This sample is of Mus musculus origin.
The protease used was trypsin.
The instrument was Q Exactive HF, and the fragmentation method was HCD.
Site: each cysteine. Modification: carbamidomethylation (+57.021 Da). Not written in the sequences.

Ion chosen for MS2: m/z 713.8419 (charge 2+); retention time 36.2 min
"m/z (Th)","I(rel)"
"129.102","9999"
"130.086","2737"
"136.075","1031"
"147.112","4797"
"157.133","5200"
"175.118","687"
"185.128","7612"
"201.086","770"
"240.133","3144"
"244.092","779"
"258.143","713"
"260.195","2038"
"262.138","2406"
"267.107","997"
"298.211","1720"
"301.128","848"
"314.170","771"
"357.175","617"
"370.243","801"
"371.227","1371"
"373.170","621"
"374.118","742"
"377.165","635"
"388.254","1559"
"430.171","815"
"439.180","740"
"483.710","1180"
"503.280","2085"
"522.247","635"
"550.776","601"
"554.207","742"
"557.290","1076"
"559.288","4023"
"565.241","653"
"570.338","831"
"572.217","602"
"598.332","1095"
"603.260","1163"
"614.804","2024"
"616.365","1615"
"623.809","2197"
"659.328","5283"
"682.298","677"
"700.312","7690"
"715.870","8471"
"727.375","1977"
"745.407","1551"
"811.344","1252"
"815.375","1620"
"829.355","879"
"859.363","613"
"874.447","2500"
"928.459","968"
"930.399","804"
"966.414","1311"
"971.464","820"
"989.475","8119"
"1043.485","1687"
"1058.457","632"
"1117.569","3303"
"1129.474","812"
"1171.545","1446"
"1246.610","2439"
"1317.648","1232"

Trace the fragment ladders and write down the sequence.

In neutral form, the 2+ precursor at m/z 713.8419 has a mass of 1425.669 Da.

y series, C-terminal residue first, counted from water plus a proton (19.018):
y1 147.112: +128.094 = K
y2 262.138: +115.026 = D
y3 377.165: +115.027 = D
y5 603.260: +226.095 = a gap that may be E + P (this step gives no order)
y6 700.312: +97.052 = P
y7 829.355: +129.043 = E
y8 966.414: +137.059 = H
y9 1129.474: +163.060 = Y
Step from the last y ion to MH+: 297.20 = unidentified residues

The b ladder begins at 1.007 (a proton) and is read from the N-terminus:
b2 185.128: +184.121 = a gap that may be A + L/I (this step gives no order)
b3 298.211: +113.083 = L/I
b5 598.332: +300.121 = a gap that may be H + Y, or N + W (this step gives no order)
b6 727.375: +129.043 = E

Partial sequence: <gap 184.121>LYHEP<gap 226.095>DDK. L = Leu or Ile.

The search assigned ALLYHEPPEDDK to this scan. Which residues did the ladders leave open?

AL weighs 184.121, for the gap of 184.121.
PE weighs 226.095, for the gap of 226.095.
Peptide mass: 1425.678 Da (calculated).

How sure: 99%
Annotation: y1-H2O at 129.102; y1-NH3 at 130.086; immonium Y at 136.075; y1 at 147.112; a2 at 157.133; b2 at 185.128; y2 at 262.138; b3 at 298.211; y3 at 377.165; internal-YHE at 430.171; internal-PPED at 439.180; y8 2+ at 483.710; internal-PPEDD at 554.207; y9 2+ at 565.241; a5 at 570.338; b5 at 598.332; y5 at 603.260; y6-H2O at 682.298; y6 at 700.312; b6 at 727.375; y7-H2O at 811.344; y7 at 829.355; y8 at 966.414; y9 at 1129.474